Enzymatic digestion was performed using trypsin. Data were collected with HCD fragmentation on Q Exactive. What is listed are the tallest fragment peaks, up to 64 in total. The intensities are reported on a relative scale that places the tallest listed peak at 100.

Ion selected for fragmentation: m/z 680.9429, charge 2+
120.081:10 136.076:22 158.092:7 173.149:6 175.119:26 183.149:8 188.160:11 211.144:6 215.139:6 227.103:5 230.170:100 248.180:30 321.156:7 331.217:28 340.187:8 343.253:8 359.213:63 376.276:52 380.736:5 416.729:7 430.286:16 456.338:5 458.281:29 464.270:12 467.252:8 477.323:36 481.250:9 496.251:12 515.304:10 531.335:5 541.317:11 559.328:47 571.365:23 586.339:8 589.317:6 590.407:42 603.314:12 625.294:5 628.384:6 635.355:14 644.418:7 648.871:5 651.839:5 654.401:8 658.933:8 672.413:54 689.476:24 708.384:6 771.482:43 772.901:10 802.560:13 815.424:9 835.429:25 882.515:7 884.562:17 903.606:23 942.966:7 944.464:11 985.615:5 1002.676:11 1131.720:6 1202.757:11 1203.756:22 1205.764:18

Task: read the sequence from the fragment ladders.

A neutral mass of 1359.871 Da follows from the precursor at m/z 680.9429 with charge 2+.

Reading the y ions from the C-terminus, with water plus a proton (19.018) as the start:
y1 376.276: +357.258 = K(+229.16)
y2 477.323: +101.047 = T
y3 590.407: +113.084 = L/I
y4 689.476: +99.069 = V
y5 802.560: +113.084 = L/I
y6 903.606: +101.046 = T
y7 1002.676: +99.070 = V
From the final y ion to the whole peptide (MH+): 358.20 = E with the terminal +229.16

b ladder, starting at 1.007 for a proton, read from the N-terminus:
b1 359.213: +358.206 = E with the terminal +229.16
b2 458.281: +99.068 = V
b3 559.328: +101.047 = T
b4 672.413: +113.085 = L/I
b5 771.482: +99.069 = V
b6 884.562: +113.080 = L/I
b7 985.615: +101.053 = T
MH+ minus water minus the last b ion: 357.25 = K(+229.16)

Record: peptide (tmt)-EVTLVLTK(tmt), matched; mass 1359.874 Da, calculated. Telling L from I takes more than these masses.

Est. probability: 99%
Ions assigned:
376.28 → y1
477.32 → y2
590.41 → y3
689.48 → y4
802.56 → y5
903.61 → y6
1002.68 → y7
359.21 → b1
458.28 → b2
559.33 → b3
672.41 → b4
771.48 → b5
884.56 → b6
985.62 → b7
541.32 → b3-H2O
654.40 → b4-H2O
331.22 → a1
430.29 → a2
531.34 → a3
644.42 → a4
215.14 → internal-TL
230.17 → tag ion